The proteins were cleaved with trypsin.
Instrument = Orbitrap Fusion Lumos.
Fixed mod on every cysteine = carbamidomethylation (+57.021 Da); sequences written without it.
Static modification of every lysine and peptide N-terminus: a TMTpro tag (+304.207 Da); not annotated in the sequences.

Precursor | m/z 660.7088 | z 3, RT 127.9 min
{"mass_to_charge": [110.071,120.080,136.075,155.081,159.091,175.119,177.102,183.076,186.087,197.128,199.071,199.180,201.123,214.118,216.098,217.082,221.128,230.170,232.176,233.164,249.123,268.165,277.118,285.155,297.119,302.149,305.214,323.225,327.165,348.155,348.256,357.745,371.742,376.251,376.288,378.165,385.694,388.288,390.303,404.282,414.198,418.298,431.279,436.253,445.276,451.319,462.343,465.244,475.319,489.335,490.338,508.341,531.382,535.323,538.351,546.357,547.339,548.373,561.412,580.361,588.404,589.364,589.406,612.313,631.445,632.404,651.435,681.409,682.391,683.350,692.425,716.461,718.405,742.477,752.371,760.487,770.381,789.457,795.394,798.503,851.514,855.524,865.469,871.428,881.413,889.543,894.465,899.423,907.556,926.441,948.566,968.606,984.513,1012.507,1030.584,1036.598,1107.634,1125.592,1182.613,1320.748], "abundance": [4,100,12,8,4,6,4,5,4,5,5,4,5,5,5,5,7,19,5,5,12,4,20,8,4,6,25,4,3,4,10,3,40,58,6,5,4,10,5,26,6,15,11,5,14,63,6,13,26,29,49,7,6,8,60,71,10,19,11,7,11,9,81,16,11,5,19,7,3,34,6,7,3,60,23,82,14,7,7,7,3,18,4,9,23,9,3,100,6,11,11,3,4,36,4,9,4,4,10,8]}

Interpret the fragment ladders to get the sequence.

The precursor appears at m/z 660.7088 with charge 3+; its neutral mass is 1979.105 Da.

Here is the y series, read from the C-terminus and starting from water plus a proton (19.018):
y1 451.319: +432.301 = K(+304.21)
y2 538.351: +87.032 = S
y3 651.435: +113.084 = L/I
y4 798.503: +147.068 = F
y5 855.524: +57.021 = G
y6 968.606: +113.082 = L/I
Delta (MH+ - last y): 1011.51 = a stretch of undetermined residues

From a start of one proton (1.007), the b ions read from the N-terminal end:
b1 465.244: +464.237 = C(+57.02) with the terminal +304.21
b2 612.313: +147.069 = F
b3 683.350: +71.037 = A
b4 770.381: +87.031 = S
b5 899.423: +129.042 = E
b6 1012.507: +113.084 = L/I
b7 1125.592: +113.085 = L/I
b8 1182.613: +57.021 = G

The matching peptide is CFASEIIGFLSK; 1979.105 Da is its calculated mass. The ladders do not distinguish L from I.

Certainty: 0.99
Identified fragments:
- 899.42: b(5)+
- 120.08: imm F
- 451.32: y(1)+
- 538.35: y(2)+
- 1012.51: b(6)+
- 683.35: b(3)+
- 305.21: tag ion
- 881.41: b(5)-H2O+
- 752.37: b(4)-H2O+
- 651.44: y(3)+
- 855.52: y(5)+
- 612.31: b(2)+
- 770.38: b(4)+
- 465.24: b(1)+
- 1182.61: b(8)+
- 871.43: a(5)+
- 798.50: y(4)+
- 984.51: a(6)+
- 1125.59: b(7)+
- 968.61: y(6)+